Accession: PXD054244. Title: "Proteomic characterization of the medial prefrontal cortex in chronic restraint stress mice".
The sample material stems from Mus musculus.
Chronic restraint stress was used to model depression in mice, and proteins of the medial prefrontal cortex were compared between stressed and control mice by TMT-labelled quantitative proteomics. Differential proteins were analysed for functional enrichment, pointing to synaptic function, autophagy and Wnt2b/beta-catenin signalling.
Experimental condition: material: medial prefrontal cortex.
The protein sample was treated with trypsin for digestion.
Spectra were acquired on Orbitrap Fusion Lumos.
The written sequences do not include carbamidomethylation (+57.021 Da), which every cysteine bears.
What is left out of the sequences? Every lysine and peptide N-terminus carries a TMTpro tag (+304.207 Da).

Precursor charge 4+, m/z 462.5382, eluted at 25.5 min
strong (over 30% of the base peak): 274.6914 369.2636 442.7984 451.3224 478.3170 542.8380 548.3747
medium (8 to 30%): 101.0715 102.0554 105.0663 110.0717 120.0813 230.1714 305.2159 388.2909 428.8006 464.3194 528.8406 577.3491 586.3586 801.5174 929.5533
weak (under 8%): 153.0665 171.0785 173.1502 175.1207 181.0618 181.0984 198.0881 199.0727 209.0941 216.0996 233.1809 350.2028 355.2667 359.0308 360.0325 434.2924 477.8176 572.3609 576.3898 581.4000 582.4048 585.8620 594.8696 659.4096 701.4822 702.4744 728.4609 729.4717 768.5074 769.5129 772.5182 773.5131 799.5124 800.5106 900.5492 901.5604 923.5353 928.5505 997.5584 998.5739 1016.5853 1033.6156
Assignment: KFAESQPK (near certain)
Mods: only the fixed ones
Formula: C66[13C]21H142N14[15N]6O22
Mass error: +5.6 ppm
Share of listed intensity explained: 65%
Bond coverage: 7 of 7
Source protein: Elongation factor 1-gamma (Eef1g, Q9D8N0)
Location: 220-227
Protein's organism: Mus musculus
Observed mass: 1846.124 Da
Peak labels: [(101.0715, "imm(Q)"), (102.0554, "imm(E)"), (120.0813, "imm(F)"), (198.0881, "internal-SQ-18"), (216.0996, "internal-SQ"), (274.6914, "y2^2"), (305.2159, "whole tag"), (369.2636, "b1^2"), (434.2924, "y1-17"), (442.7984, "b2^2"), (451.3224, "y1"), (478.3170, "b3^2"), (542.8380, "b4^2"), (548.3747, "y2"), (577.3491, "b5-18^2"), (586.3586, "b5^2"), (659.4096, "y3-17")]